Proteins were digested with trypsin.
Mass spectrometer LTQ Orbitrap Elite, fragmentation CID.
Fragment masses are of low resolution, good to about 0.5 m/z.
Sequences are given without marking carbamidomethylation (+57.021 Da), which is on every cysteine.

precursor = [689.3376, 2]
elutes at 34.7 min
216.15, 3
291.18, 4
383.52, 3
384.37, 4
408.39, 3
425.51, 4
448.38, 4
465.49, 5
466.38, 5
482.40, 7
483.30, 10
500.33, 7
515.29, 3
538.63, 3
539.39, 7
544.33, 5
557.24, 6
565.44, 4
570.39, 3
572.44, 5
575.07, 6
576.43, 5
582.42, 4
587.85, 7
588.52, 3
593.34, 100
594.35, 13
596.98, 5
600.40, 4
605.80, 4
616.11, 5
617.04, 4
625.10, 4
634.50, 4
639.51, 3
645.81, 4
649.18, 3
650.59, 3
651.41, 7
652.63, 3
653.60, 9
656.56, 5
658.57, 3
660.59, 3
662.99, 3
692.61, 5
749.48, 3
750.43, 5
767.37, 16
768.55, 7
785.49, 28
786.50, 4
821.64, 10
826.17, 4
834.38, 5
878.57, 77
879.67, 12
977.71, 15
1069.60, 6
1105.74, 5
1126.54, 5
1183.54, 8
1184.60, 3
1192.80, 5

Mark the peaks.
y3 425.51 | y5 593.34 | y6 692.61 | y7 821.64 | y8 878.57 | y9 977.71 | y10 1105.74 | y11 1192.80 | b5 500.33 | b6 557.24 | b8 785.49 | y3-NH3 408.39 | y5-NH3 576.43 | b4-NH3 384.37 | b5-H2O 482.40 | b5-NH3 483.30 | b6-H2O 539.39 | b8-H2O 767.37 | y5 13C 594.35 | b8 13C 786.50 | y8 13C 879.67

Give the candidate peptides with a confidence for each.
- GQSQVGEVPASYR	high